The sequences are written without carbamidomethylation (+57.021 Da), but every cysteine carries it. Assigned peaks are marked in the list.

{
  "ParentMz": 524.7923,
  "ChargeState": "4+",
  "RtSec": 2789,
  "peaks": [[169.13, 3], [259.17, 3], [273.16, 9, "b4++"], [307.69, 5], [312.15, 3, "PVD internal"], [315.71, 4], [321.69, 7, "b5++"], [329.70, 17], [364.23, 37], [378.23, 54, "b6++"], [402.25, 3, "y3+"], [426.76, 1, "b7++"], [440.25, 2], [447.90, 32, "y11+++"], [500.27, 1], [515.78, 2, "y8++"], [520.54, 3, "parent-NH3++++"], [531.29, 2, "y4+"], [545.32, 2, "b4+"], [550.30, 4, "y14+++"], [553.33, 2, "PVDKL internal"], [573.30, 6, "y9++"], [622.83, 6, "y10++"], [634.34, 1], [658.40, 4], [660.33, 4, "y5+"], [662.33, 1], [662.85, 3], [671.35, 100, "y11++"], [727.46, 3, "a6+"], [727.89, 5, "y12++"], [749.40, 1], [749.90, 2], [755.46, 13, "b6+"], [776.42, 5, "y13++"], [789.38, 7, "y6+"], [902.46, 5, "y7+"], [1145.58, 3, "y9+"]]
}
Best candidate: RKYPPLPVDKLEEEINR [almost certain]
Mods: none; Formula: C94H154N26O28; Calculated mass: 2095.1426 Da; Explained intensity: 77%; Bonds covered: 12 of 16; From protein: Receptor-type tyrosine-protein phosphatase alpha (PTPRA, P18433); Neutral mass: 2095.140 Da

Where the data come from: This one is from Homo sapiens. Fragmentation was carried out by HCD.